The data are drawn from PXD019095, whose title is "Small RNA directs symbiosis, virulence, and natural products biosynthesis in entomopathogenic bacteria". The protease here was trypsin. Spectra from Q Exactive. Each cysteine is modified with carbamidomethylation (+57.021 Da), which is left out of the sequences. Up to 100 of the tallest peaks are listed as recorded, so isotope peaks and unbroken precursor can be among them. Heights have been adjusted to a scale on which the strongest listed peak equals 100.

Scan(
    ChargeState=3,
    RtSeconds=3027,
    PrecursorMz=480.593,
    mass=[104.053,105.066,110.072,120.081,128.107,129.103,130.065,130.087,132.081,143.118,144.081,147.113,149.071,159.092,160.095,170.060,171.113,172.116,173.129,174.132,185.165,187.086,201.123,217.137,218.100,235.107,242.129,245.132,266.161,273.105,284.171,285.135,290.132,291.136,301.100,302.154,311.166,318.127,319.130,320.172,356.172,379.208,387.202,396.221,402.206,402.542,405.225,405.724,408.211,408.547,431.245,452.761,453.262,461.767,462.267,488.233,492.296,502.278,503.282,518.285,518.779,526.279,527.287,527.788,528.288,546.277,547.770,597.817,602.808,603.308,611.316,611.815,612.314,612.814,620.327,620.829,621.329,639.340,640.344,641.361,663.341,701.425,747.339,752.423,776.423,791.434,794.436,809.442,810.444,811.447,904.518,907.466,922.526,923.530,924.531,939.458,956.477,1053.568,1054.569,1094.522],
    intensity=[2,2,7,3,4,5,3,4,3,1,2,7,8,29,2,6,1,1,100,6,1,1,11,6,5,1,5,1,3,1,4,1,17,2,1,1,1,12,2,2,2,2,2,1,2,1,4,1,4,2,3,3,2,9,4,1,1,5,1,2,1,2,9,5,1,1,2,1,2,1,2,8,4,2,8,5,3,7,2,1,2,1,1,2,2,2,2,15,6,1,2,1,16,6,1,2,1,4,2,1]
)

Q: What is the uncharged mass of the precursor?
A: The value is 1438.757 Da, the product of (m/z − 1.00728) and 3.

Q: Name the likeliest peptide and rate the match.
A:
1) SIWMIGLHAFHK (0.99)

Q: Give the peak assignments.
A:
- 104.053: imm M
- 110.072: imm H
- 120.081: imm F
- 129.103: y1-H2O
- 130.087: y1-NH3
- 143.118: int IG-CO
- 147.113: y1
- 159.092: imm W
- 160.095: imm W isotope
- 171.113: int IG
- 173.129: a2
- 174.132: a2 isotope
- 201.123: b2
- 217.137: int MI-CO
- 245.132: int MI
- 266.161: y2-H2O
- 284.171: y2
- 285.135: int FH
- 290.132: int WM-CO
- 291.136: int WM-CO isotope
- 302.154: int MIG
- 318.127: int WM
- 319.130: int WM isotope
- 320.172: y5++
- 356.172: int HAF
- 379.208: int GLHA
- 387.202: b3
- 405.225: y7++
- 405.724: y7++ isotope
- 431.245: y3
- 461.767: y8++
- 462.267: y8++ isotope
- 488.233: int WMIG
- 502.278: y4
- 503.282: y4 isotope
- 518.779: y9-NH3++
- 527.287: y9++
- 527.788: y9++ isotope
- 528.288: y9++ 2nd isotope
- 611.815: y10-NH3++
- 612.314: y10-NH3++ isotope
- 612.814: y10-NH3++ 2nd isotope
- 620.327: y10++
- 620.829: y10++ isotope
- 621.329: y10++ 2nd isotope
- 639.340: y5
- 640.344: y5 isotope
- 752.423: y6
- 809.442: y7
- 810.444: y7 isotope
- 811.447: y7 2nd isotope
- 922.526: y8
- 923.530: y8 isotope
- 924.531: y8 2nd isotope
- 1053.568: y9
- 1054.569: y9 isotope

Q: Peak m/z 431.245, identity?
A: The m/z 431.245 peak is y3, meaning the last 3 residues (FHK), charge 1+.

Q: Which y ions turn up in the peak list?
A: y1, y2, y3, y4, y5, y6, y7, y8, y9 and y10.

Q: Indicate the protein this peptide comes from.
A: NADH-quinone oxidoreductase subunit I (nuoI, Q7N2J4), residues 16 to 27.

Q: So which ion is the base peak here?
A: The signal at m/z 173.129 is annotated a2: the first 2 residues (SI), charge 1+, minus CO.